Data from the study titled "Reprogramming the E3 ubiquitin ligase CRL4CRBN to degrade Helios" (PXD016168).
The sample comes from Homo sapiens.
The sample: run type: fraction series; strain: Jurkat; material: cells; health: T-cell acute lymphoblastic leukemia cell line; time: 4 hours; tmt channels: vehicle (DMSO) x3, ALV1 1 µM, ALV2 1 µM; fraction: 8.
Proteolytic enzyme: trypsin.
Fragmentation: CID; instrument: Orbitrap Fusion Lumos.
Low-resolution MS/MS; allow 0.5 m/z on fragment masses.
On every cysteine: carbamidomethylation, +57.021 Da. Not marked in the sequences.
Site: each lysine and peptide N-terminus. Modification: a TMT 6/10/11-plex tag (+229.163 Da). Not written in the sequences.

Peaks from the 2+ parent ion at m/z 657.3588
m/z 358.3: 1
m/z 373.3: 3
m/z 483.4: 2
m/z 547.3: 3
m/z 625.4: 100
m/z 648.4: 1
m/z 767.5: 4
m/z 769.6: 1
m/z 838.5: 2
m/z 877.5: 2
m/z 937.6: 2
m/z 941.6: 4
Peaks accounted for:
y3 +PTR	373.3
y7	767.5
y9 +VA	937.6
b3 +M(ox)VA	547.3
b7	941.6
Proposed sequence: M(ox)VAPPAEPTR
Chance of being right: 90%
Error: +1.4 ppm; Bond coverage: 3 of 9; Neutral mass: 1312.703 Da; Stretches of unproven order: V2-A3, P4-E7, P8-R10